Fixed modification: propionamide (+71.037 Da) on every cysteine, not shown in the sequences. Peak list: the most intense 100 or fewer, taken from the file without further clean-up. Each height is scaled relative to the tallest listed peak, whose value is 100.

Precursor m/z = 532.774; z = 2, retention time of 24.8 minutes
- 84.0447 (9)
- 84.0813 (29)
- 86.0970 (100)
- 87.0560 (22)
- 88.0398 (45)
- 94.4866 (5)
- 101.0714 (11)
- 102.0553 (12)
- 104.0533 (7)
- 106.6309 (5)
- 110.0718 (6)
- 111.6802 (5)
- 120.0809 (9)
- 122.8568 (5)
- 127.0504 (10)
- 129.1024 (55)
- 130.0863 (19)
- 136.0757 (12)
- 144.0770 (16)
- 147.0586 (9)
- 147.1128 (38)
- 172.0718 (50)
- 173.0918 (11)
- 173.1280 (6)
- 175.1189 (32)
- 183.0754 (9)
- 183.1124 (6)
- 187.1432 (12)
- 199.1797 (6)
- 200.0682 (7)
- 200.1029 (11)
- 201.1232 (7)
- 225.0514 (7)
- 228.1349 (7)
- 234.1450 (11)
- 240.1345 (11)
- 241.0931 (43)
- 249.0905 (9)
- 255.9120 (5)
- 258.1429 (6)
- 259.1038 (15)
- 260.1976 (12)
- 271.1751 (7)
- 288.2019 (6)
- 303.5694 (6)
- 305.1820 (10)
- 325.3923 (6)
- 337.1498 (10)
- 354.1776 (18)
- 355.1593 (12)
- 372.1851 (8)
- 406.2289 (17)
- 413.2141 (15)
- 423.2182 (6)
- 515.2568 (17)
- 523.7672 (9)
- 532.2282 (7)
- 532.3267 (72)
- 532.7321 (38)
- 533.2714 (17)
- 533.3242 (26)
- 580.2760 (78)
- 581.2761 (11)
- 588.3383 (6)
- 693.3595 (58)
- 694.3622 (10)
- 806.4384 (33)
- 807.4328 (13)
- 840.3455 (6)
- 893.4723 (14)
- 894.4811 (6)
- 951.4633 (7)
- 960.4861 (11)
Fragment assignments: 147.1128 (y1 +K); 234.1450 (y2 +S); 305.1820 (y3 +A); 406.2289 (y4 +T); 580.2760 (y5 +C); 693.3595 (y6 +I); 806.4384 (y7 +L); 893.4723 (y8 +S); 172.0718 (b2 +NG); 259.1038 (b3 +S); 372.1851 (b4 +L); 129.1024 (y1-H2O); 130.0863 (y1-NH3); 241.0931 (b3-H2O); 354.1776 (b4-H2O); 355.1593 (b4-NH3); 87.0560 (a1); 144.0770 (a2); 523.7672 (parent-H2O(2+)); 173.0918 (int TA); 173.1280 (int SL-CO); 183.1124 (int SL-H2O); 201.1232 (int SL); 240.1345 (int GSL-H2O); 258.1429 (int GSL); 84.0813 (imm(K-NH3)); 86.0970 (imm(L/I)); 581.2761 (y5 isotope); 694.3622 (y6 isotope); 894.4811 (y8 isotope)
Suggested sequence: NGSLICTASK
Confidence: 99%
Modifications: only the fixed ones | Elemental formula: C43H77N13O16S | Monoisotopic mass: 1063.5332 Da | Share of listed intensity explained: 57% | Bond coverage: 8 of 9 | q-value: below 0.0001 | Organism: Bos taurus

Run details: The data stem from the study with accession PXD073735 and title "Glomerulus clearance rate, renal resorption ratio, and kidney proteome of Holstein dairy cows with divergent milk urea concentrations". Sample: Bos taurus. Experimental condition: strain: German Holstein; material: kidney cortex and medulla; medium: total mixed ration, 15% crude protein. The enzyme used for digestion was trypsin. The peptides were measured on Q Exactive HF.